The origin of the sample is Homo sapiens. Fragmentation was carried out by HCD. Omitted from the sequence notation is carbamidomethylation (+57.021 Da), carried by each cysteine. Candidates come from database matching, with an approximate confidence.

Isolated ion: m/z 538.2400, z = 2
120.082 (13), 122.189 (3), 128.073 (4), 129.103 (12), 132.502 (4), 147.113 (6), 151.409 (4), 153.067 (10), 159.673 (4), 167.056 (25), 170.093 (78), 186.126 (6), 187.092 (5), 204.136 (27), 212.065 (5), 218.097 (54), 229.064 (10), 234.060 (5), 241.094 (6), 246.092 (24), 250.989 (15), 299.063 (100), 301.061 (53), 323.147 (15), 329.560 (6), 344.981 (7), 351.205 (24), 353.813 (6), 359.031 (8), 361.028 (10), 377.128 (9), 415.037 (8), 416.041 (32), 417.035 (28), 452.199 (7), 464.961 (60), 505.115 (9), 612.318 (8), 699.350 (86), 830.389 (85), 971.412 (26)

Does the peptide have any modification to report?
No modification to report.

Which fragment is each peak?
F immonium = 120.082, y1-H2O = 129.103, y1 = 147.113, y2-H2O = 186.126, y2 = 204.136, a2 = 218.097, b2-NH3 = 229.064, b2 = 246.092, y3 = 351.205, y5 = 612.318, y6 = 699.350, y7 = 830.389

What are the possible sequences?
NMMSNFFGK
ID confidence: secure, 99%

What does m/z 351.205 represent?
Peak at m/z 351.205, assigned y3: the last 3 residues (FGK), charge 1+.

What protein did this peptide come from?
DNA polymerase delta subunit 3 (POLD3, Q15054), residues 233 to 241.

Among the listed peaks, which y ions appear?
y1, y2, y3, y5, y6 and y7.

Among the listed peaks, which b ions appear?
b2.